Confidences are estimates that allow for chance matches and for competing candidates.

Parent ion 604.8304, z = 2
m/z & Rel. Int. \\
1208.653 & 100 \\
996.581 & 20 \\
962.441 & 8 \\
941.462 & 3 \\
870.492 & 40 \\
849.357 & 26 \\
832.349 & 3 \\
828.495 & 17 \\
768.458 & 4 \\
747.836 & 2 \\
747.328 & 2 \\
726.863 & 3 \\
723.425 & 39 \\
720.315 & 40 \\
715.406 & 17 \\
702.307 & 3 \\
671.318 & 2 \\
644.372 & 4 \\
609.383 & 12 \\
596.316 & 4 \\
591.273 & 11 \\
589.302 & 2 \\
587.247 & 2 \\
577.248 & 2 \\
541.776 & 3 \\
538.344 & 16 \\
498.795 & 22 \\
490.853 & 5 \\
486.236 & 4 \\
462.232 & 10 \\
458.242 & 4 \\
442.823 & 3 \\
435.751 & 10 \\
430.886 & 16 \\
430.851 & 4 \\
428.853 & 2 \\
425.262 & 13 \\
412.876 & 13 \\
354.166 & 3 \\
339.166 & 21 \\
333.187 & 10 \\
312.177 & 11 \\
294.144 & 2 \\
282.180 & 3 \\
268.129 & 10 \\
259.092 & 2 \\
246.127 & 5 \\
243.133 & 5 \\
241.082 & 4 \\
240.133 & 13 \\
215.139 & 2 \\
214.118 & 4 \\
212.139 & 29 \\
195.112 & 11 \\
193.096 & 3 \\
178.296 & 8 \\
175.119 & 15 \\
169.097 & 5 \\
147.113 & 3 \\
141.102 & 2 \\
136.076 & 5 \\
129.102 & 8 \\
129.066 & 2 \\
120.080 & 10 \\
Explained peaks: [(175.119, "y1"), (312.177, "y2"), (425.262, "y3"), (538.344, "y4"), (609.383, "y5"), (723.425, "y6"), (870.492, "y7"), (435.751, "y7^2"), (268.129, "b3"), (339.166, "b4"), (486.236, "b5"), (671.318, "b7"), (240.133, "a3"), (458.242, "a5"), (596.316, "prec-17^2"), (1208.653, "prec"), (120.080, "immonium F")]
Possible identities: {"D(-18.01)GLAFNALIHR": 0.85}
Modifications: dehydration on D1
Share of listed intensity explained: 47%
Backbone bonds with an ion: 8 of 10
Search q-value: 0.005
Order not fixed by the main ion series: D1-L3

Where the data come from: Sample: Homo sapiens. Proteolysis was carried out with trypsin. MS/MS acquired on Orbitrap Fusion Lumos. Where isotope peaks gave a fragment's charge, it was converted to its singly charged m/z.